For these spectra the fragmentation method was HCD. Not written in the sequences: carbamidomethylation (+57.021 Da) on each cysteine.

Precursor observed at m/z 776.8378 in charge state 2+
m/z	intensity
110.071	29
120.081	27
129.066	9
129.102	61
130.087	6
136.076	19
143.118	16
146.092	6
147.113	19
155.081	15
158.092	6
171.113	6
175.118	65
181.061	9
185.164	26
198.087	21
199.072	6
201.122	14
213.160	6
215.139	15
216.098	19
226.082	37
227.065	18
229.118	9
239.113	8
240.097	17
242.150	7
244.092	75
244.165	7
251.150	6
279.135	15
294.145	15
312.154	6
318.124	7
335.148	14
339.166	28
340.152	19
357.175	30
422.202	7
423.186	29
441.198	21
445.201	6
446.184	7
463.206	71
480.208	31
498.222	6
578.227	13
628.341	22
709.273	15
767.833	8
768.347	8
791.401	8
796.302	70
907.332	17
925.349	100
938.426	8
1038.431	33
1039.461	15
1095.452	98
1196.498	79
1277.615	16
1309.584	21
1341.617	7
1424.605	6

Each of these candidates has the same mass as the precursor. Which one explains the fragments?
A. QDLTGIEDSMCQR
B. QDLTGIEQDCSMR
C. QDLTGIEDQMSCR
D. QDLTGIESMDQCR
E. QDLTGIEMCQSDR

Choice D (QDLTGIESMDQCR). The counts of b and y ions that match are 12 for A, 11 for B, 12 for C, 14 for D and 11 for E.

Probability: 99%
Labelled peaks:
175.118 y1+
335.148 y2+
463.206 y3+
578.227 y4+
709.273 y5+
796.302 y6+
925.349 y7+
1038.431 y8+
1095.452 y9+
1196.498 y10+
1309.584 y11+
1424.605 y12+
244.092 b2+
357.175 b3+
158.092 y1-NH3+
318.124 y2-NH3+
446.184 y3-NH3+
907.332 y7-H2O+
226.082 b2-H2O+
227.065 b2-NH3+
339.166 b3-H2O+
340.152 b3-NH3+
441.198 b4-NH3+
498.222 b5-NH3+
216.098 a2+
767.833 precursor-H2O++
143.118 internal GI-CO
171.113 internal GI
201.122 internal DL-CO
215.139 internal LT
229.118 internal DL